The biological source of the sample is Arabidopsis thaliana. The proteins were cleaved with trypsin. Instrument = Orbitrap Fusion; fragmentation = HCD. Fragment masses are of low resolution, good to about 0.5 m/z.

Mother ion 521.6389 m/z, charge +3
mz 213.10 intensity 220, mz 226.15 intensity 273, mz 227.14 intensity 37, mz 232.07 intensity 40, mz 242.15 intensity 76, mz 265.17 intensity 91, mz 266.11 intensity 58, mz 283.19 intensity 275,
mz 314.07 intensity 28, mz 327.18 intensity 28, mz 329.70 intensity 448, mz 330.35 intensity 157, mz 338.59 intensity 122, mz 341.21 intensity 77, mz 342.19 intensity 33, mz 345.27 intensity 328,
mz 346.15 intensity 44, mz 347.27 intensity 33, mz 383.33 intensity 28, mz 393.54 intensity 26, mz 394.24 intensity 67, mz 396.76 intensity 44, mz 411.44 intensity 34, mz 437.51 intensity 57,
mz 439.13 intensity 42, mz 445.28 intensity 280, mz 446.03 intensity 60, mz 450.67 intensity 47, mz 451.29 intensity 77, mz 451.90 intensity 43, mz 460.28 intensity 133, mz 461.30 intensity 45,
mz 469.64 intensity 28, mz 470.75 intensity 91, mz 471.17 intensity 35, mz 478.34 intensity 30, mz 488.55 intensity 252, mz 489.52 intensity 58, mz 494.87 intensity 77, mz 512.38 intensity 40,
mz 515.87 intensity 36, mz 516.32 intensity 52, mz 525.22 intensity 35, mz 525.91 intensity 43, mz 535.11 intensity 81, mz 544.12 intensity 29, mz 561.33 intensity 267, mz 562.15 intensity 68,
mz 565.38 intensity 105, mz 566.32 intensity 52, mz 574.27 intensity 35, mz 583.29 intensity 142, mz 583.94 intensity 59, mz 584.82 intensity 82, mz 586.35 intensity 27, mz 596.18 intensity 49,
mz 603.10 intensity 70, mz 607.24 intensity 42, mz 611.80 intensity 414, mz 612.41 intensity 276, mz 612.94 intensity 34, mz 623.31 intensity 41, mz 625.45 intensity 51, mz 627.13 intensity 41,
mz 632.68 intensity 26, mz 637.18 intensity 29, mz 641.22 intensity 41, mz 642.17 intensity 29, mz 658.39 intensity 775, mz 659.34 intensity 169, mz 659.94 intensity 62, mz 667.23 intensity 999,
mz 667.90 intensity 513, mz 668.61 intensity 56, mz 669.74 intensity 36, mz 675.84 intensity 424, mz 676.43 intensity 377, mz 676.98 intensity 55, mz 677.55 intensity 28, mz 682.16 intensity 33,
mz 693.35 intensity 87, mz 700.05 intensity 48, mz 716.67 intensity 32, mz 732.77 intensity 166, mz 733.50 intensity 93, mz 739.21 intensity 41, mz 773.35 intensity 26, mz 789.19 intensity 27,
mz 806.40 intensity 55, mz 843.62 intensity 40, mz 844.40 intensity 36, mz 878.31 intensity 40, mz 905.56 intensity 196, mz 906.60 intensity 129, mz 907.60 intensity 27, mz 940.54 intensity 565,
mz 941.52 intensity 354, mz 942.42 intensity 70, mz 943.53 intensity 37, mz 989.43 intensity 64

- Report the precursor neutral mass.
  1561.895 Da, from (m/z − 1.00728) × 3.

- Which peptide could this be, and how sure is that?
  VIQGPKPGKPTDLGR, 0.99

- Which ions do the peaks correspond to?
  b2	213.10
y2	232.07
y6^2	329.70
b3	341.21
y3	345.27
y4	460.28
y4 M+1	461.30
y9^2	470.75
b5-NH3	478.34
y10^2	535.11
y5	561.33
y5 M+1	562.15
y11^2	583.29
y12^2	611.80
b6	623.31
y6	658.39
y6 M+1	659.34
y13^2	675.84
y14^2	732.77
b9	905.56
b9 M+1	906.60
y9	940.54
y9 M+1	941.52

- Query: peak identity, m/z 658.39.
  m/z 658.39: y6, the last 6 residues (PTDLGR), charge 1+.

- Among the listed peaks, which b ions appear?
  b2, b3, b6 and b9.